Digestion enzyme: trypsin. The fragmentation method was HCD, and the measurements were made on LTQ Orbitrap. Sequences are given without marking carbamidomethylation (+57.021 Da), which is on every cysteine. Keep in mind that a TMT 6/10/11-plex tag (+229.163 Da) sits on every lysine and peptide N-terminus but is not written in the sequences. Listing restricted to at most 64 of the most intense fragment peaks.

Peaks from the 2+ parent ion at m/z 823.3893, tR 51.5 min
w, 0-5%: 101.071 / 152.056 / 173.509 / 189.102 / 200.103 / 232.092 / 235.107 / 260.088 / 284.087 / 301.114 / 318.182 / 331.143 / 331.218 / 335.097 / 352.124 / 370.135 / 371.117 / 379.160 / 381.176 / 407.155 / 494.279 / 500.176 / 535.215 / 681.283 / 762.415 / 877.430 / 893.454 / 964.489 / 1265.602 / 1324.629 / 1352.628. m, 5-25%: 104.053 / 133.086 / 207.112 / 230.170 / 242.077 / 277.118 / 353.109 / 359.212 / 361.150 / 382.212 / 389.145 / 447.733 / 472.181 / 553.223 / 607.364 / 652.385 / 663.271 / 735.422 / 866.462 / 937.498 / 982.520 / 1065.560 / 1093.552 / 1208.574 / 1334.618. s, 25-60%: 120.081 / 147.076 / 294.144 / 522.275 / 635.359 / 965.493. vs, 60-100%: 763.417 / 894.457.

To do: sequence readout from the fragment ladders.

Neutral mass 1644.764 Da (precursor m/z 823.3893, 2+).

Reading from the C-terminal end, the y series starts at water plus a proton (19.018):
y1 147.076: +128.058 = Q
y2 294.144: +147.068 = F
y3 381.176: +87.032 = S
y5 553.223: +172.047 = a gap (could be D + G, in either order)
y6 681.283: +128.060 = Q
From the end of the y ladder to the whole peptide (MH+): 964.49 = a gap that this step does not resolve

Reading from the N-terminal end, the b series starts at a proton (1.007):
b1 359.212: +358.205 = E with the terminal +229.16
b2 522.275: +163.063 = Y
b3 635.359: +113.084 = L/I
b4 763.417: +128.058 = Q
b5 894.457: +131.040 = M
b6 965.493: +71.036 = A
b7 1093.552: +128.059 = Q
b8 1208.574: +115.022 = perhaps D
b9 1265.602: +57.028 = G
b10 1352.628: +87.026 = S
Beyond the last b ion, up to the whole peptide (MH+, less water): 275.13 = a gap (could be F + Q, in either order)

Partial sequence: EYLQMAQ[gap 115.022]GSFQ. Each L may be isoleucine.

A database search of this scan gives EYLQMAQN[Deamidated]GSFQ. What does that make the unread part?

- N[Deamidated]: calculated 115.027, observed 115.022
Peptide mass: 1644.766 Da (calculated).

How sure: 0.99
Explained peaks: 147.076 y(1), 294.144 y(2), 381.176 y(3), 553.223 y(5), 681.283 y(6), 359.212 b(1), 522.275 b(2), 635.359 b(3), 763.417 b(4), 894.457 b(5), 965.493 b(6), 1093.552 b(7), 1208.574 b(8), 1265.602 b(9), 1352.628 b(10), 277.118 y(2)-NH3, 535.215 y(5)-H2O, 663.271 y(6)-H2O, 877.430 b(5)-NH3, 1334.618 b(10)-H2O, 331.218 a(1), 494.279 a(2), 607.364 a(3), 735.422 a(4), 866.462 a(5), 937.498 a(6), 1065.560 a(7), 1324.629 a(10), 200.103 internal AQ, 207.112 internal SF-CO, 235.107 internal SF, 242.077 internal N[Deamidated]GS-H2O, 260.088 internal N[Deamidated]GS, 301.114 internal QN[Deamidated]G, 331.143 internal QMA, 407.155 internal N[Deamidated]GSF, 101.071 immonium Q, 104.053 immonium M, 120.081 immonium F, 230.170 tag ion